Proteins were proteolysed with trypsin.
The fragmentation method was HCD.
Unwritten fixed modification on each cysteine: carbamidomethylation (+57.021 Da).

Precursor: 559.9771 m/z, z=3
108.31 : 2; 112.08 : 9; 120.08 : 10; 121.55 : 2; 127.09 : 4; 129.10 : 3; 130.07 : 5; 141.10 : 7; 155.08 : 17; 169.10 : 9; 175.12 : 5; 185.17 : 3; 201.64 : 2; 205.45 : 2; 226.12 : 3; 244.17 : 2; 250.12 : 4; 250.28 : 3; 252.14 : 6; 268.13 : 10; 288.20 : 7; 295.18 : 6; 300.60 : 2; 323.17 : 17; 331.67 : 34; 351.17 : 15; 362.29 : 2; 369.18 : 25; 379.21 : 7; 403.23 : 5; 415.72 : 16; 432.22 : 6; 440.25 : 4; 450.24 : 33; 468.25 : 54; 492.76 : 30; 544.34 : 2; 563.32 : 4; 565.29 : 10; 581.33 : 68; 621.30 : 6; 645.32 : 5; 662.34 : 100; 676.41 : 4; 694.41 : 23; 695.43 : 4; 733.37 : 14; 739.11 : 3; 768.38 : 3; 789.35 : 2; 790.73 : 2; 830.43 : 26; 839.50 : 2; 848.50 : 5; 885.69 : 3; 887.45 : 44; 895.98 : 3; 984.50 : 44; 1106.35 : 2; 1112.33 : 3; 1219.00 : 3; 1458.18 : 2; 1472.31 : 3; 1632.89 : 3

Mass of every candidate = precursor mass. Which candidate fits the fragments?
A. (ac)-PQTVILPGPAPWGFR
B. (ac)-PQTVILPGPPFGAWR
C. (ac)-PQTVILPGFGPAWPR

Option: A; peptide: (ac)-PQTVILPGPAPWGFR.

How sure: confident, 99%
Annotation: 112.08 a1; 120.08 immonium F; 127.09 internal PG-28; 141.10 internal PA-28; 155.08 internal PG; 169.10 internal PA; 175.12 y1; 226.12 internal GPA; 250.12 b2-18; 252.14 internal PGP; 268.13 b2; 323.17 internal PGPA; 331.67 y5(2+); 351.17 b3-18; 369.18 b3; 379.21 y3; 415.72 y7(2+); 440.25 a4; 450.24 b4-18; 468.25 b4; 492.76 y9(2+); 563.32 b5-18; 565.29 y4; 581.33 b5; 645.32 y5-17; 662.34 y5; 676.41 b6-18; 694.41 b6; 733.37 y6; 830.43 y7; 848.50 b8; 887.45 y8; 984.50 y9